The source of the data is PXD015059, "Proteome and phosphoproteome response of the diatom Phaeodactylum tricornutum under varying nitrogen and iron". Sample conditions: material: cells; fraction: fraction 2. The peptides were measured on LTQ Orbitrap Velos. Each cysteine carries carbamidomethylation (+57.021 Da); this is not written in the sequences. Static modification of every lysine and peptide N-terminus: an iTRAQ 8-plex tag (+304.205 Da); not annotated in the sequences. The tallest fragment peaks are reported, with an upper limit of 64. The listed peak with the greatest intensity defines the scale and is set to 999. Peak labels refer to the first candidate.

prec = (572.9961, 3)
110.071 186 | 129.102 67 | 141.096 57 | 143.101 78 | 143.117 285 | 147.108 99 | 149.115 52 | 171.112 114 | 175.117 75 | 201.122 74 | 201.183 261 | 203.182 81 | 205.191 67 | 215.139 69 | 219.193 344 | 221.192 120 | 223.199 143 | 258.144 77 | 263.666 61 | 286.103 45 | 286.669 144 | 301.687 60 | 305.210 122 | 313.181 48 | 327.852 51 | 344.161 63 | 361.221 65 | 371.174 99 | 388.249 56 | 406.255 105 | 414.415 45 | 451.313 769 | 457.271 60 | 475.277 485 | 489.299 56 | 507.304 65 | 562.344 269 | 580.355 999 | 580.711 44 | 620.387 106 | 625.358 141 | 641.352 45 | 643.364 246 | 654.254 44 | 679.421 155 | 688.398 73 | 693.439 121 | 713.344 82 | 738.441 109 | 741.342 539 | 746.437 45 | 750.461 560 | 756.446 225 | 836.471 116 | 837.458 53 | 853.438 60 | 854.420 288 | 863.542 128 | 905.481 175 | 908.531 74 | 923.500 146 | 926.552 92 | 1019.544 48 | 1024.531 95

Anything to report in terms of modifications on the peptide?
The answer is yes: phosphorylation on S2.

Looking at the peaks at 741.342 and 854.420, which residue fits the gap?
The residue matching the gap of 113.078 is leucine or isoleucine (L/I), residue mass 113.084.

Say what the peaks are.
451.31 y1 | 580.36 y2 | 693.44 y3 | 750.46 y4 | 863.54 y5 | 406.26 b1 | 741.34 b4 | 854.42 b5 | 1024.53 b7 | 562.34 y2-H2O | 475.28 b2-H3PO4 | 643.36 b4-H3PO4 | 756.45 b5-H3PO4 | 926.55 b7-H3PO4 | 713.34 a4 | 143.12 int LG-CO | 171.11 int LG | 305.21 tag ion

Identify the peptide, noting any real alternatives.
TS(ph)PALLGIEK 98%

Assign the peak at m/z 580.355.
The ion y2 gives the peak at m/z 580.355; it corresponds to the last 2 residues (EK), charge 1+.

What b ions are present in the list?
b1, b4, b5 and b7.